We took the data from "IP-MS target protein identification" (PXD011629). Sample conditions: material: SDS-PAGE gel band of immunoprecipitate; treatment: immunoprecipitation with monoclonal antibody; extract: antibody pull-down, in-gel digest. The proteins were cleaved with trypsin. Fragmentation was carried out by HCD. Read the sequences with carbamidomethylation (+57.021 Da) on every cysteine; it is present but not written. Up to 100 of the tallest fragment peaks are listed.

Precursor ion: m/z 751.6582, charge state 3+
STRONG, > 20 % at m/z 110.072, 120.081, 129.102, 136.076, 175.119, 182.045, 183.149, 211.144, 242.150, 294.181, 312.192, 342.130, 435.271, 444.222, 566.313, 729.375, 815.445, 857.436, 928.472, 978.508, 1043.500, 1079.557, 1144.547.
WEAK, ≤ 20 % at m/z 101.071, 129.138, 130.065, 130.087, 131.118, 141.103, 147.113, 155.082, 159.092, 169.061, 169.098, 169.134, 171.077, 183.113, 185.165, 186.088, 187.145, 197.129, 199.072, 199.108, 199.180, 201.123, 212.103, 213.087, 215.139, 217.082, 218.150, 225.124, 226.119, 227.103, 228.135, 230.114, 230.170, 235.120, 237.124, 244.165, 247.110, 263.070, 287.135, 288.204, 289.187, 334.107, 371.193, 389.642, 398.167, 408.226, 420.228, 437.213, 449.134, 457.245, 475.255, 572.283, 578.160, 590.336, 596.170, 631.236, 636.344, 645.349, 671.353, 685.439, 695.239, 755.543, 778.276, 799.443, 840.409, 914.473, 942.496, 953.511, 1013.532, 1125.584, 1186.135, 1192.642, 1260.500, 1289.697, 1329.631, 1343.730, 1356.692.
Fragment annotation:
y1 +R 175.12
y2 +L 288.20
y3 +F 435.27
y4 +M 566.31
y5 +Y 729.38
y6 +Q 857.44
y7 +A 928.47
y8 +D 1043.50
y9 +T 1144.55
y11 +GQ 1329.63
b2 +DM(ox) 263.07
b4 +GE 449.13
b5 +M(ox) 596.17
b6 +V 695.24
y6-NH3 840.41
b2-CH4SO 199.07
b5-H2O 578.16
b6-CH4SO 631.24
b7-H2O 778.28
TQG internal 287.14
M(ox)GE internal 334.11
immonium Q 101.07
immonium F 120.08
immonium Y 136.08
Putative peptide: DM(ox)GEM(ox)VTQGQTDAQYMFLR
Match probability: 0.99
Alternatives: none
Bonds covered: 14 of 18 | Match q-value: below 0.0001 | Organism: Homo sapiens | Residues whose order the peaks leave open: D1-M2, G3-E4, T7-Q8, G9-Q10